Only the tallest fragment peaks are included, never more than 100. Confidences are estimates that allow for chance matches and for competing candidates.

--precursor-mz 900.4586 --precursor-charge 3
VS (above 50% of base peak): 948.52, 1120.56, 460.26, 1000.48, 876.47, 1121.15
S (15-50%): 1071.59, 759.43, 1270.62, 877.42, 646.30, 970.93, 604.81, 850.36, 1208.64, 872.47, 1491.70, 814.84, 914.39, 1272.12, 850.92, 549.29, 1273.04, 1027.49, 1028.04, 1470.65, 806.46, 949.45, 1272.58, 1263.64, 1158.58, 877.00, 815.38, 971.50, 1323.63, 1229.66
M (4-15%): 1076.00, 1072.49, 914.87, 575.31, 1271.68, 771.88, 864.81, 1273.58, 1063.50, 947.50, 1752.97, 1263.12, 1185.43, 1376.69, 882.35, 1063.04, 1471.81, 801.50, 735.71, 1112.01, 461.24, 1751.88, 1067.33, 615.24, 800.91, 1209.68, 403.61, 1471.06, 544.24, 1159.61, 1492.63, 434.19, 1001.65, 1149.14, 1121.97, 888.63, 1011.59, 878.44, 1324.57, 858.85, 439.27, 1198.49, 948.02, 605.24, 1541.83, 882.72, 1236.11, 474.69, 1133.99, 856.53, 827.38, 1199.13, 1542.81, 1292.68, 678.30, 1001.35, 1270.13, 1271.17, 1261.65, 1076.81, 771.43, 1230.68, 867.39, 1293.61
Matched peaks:
460.26  y4
575.31  y5
646.30  y6
759.43  y7
872.47  y8
1000.48  y9
1071.59  y10
1208.64  y11
604.81  y11++
1323.63  y12
1470.65  y13
1541.83  y14
771.88  y14++
1751.88  y16
876.47  y16++
947.50  y18++
1011.59  y19++
1076.00  y20++
434.19  b1
549.29  b2
678.30  b3
439.27  b5++
948.52  b6
474.69  b6++
1158.58  b8
1229.66  b9
1376.69  b10
1491.70  b11
814.84  b12++
850.36  b13++
914.39  b14++
970.93  b15++
1063.50  b17++
1120.56  b18++
1149.14  b19++
1198.49  b20++
1263.12  b21++
867.39  y16-H2O++
1027.49  b16++ or b7-H2O
461.24  y4 M+1
949.45  b6 M+1
1001.35  y9 M+1
1072.49  y10 M+1
1159.61  b8 M+1
1209.68  y11 M+1
1230.68  b9 M+1
1324.57  y12 M+1
1492.63  b11 M+1
1542.81  y14 M+1
1752.97  y16 M+1
First choice: [TMTpro]-EDEQAAPLAFDHAQILADGVER
Estimated confidence: secure
Mods: a TMTpro tag on the N-terminus
Precursor error: +0.6 ppm
Intensity explained: 63%
Bonds covered: 20 of 21
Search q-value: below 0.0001
Taxon: Streptomyces formicae
Neutral mass: 2698.354 Da
Order not shown by the fragments: P7-L8

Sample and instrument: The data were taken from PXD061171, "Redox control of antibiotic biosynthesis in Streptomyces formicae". Sample organism: Streptomyces formicae. Proteolysis was carried out with trypsin. Recorded with CID fragmentation (instrument: Orbitrap Eclipse). MS2 resolution: low (0.5 m/z tolerance).